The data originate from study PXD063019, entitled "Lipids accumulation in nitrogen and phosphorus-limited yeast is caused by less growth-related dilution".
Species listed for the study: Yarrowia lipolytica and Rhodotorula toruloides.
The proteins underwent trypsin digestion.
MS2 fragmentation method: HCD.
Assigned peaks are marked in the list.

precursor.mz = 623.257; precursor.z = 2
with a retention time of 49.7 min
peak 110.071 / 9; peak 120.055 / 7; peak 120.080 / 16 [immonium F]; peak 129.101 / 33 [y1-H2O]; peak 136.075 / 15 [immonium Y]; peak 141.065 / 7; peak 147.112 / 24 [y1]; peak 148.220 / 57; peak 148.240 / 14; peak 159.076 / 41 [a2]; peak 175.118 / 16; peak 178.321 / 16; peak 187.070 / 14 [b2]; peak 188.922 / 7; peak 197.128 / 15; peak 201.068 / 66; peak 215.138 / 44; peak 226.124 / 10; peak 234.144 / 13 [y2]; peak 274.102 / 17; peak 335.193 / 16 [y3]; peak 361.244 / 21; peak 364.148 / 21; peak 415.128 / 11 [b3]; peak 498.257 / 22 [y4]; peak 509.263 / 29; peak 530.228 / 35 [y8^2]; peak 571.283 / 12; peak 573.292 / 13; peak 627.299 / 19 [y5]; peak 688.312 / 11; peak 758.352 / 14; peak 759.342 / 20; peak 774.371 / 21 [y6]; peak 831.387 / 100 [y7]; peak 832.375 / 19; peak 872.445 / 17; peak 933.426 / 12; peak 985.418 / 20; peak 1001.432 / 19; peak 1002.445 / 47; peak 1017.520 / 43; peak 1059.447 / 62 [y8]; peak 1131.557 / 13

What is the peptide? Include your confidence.
DAC[+125.0477]GFEYTSK, confident

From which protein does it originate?
Cullin-1 (AAT19DRAFT_10797, A0A2S9ZY05, Rhodotorula toruloides), residues 510 to 519; it is shared, with other genes numbering 3.

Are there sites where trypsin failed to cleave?
There are none.